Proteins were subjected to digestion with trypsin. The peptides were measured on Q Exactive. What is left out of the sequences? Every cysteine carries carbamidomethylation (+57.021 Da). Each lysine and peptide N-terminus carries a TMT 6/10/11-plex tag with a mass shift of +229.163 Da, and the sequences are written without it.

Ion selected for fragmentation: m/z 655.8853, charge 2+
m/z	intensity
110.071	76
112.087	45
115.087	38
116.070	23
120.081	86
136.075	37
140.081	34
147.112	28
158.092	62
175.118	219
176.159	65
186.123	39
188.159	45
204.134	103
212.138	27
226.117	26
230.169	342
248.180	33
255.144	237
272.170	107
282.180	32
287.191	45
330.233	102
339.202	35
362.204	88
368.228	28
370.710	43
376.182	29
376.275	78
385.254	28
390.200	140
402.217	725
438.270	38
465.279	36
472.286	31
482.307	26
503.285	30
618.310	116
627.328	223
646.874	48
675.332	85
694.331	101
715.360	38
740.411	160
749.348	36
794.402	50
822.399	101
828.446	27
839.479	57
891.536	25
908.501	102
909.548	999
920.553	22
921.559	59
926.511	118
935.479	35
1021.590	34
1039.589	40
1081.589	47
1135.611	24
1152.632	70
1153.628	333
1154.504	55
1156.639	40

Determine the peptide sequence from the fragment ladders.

Precursor (2+) at m/z 655.8853: neutral mass 1309.756 Da.

y ladder as read from the C-terminus, with water plus a proton (19.018) as the base:
y1 175.118: +156.100 = R
y2 272.170: +97.052 = P
y3 385.254: +113.084 = L/I
y4 472.286: +87.032 = S
y(n) 909.548: +437.262 = an open gap
Last y ion to whole peptide (MH+): 401.22 = a gap that fits D + G, after taking off the terminal +229.16 (order open)

Here is the b series, read from the N-terminus and starting from a proton (1.007):
b1 287.191: +286.184 = G with the terminal +229.16
b2 402.217: +115.026 = D
b(n) 627.328: +225.111 = a gap that fits P + Q (order open)
b(n) 740.411: +113.083 = L/I
b(n) 839.479: +99.068 = V
b(n) 926.511: +87.032 = S
b(n) 1039.589: +113.078 = L/I
The gap from the last b ion to the whole peptide (MH+, less water) is 253.16, which corresponds to a gap that fits P + R (order open)

The steps fix GD(225.111 Da)LVSLPR, where a mass stands for residues that they leave open. Mass does not tell L from I, so L stands for either.

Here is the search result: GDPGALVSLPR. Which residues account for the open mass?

Gap 225.111 -> PGA (225.111)
Peptide mass: 1309.756 Da (calculated).

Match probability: 99%
Fragment ions: immonium R-NH3 = 112.09; y1-NH3 = 158.09; y1 = 175.12; int PGA = 226.12; tag ion = 230.17; y2-NH3 = 255.14; y2 = 272.17; b1 = 287.19; int PGAL = 339.20; y3-NH3 = 368.23; y3 = 385.25; b2 = 402.22; int PGALV = 438.27; y4 = 472.29; b5 = 627.33; parent-H2O++ = 646.87; b6 = 740.41; b7 = 839.48; y9-H2O = 891.54; b8-H2O = 908.50; y9 = 909.55; b8 = 926.51; b9-H2O = 1021.59; b9 = 1039.59